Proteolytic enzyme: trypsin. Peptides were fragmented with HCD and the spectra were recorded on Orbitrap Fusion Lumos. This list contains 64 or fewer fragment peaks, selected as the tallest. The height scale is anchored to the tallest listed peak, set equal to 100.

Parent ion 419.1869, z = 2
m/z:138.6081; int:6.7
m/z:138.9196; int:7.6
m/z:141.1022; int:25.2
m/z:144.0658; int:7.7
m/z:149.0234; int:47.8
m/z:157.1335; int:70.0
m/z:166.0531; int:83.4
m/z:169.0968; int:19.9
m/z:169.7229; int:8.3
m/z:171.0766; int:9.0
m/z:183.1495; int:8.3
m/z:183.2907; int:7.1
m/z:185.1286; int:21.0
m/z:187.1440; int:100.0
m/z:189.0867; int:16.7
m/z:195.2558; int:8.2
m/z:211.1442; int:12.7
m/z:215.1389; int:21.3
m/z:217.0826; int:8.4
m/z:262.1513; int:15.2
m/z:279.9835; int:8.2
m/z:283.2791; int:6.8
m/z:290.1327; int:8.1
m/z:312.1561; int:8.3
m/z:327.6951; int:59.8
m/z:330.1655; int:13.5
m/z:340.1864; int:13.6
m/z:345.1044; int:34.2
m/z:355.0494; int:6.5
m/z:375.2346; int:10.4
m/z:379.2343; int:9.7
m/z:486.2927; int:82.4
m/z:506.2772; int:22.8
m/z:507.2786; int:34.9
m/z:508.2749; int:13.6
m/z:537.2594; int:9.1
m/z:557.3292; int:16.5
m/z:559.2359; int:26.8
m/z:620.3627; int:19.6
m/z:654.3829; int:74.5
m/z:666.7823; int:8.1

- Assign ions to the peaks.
  y1	166.0531
a2	187.1440
b2	215.1389
b3-H2O	312.1561
b3	330.1655
DND internal	345.1044
b5	559.2359

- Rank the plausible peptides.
  #1 TLDNDIM[Oxidation] (95%)

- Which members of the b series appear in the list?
  b2, b3 and b5.

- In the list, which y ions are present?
  y1.